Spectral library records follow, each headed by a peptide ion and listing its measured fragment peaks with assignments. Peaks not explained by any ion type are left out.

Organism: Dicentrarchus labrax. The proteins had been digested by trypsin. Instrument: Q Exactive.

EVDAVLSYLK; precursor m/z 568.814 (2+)
84.0450/9.4 [Imm-E-H2O],84.0815/10.4 [Imm-K-NH3],86.0971/20.2 [Imm-L/I],88.0400/9.5 [Imm-D],102.0555/13.5 [a1],129.1025/15.9 [y1-H2O],130.0864/9.2 [y1-NH3],136.0757/45.4 [Imm-Y],
147.1129/28.4 [y1],159.0765/17.0 [internal DA-CO],187.0715/24.6 [internal DA],201.1235/100.0 [a2],211.1078/34.7 [b2-H2O],229.1184/12.1 [b2],260.1968/26.6 [y2],286.1397/18.1 [internal VDA],
326.1346/60.0 [b3-H2O],346.1762/15.0 [internal LSY-H2O],364.1864/14.6 [internal LSY],397.1719/39.4 [b4-H2O],423.2602/18.6 [y3],510.2925/45.3 [y4],623.3763/69.6 [y5],722.4443/31.4 [y6],
793.4814/11.5 [y7],908.5087/27.0 [y8]
Conf.: confident

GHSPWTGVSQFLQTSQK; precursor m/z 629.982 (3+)
130.0863/43.4 [y1-NH3],147.1129/51.7 [y1],159.0916/28.2 [Imm-W],195.0876/49.4 [b2],216.0979/74.2 [internal SQ],242.1495/22.8 [internal LQ],258.1447/24.3 [y2-NH3],282.1198/46.9 [b3],
362.2027/37.7 [y3],463.2507/63.6 [y4],574.2801/33.6 [y5-NH3],591.3082/48.5 [y5],704.3934/100.0 [y6],705.3096/54.1 [b7-H2O],723.3192/65.5 [b7],804.3787/21.6 [b8-H2O],
822.3862/27.3 [b8],851.4619/91.2 [y7],979.5153/21.2 [y8],1037.4778/22.4 [b10],1066.5458/38.9 [y9]
Conf.: confident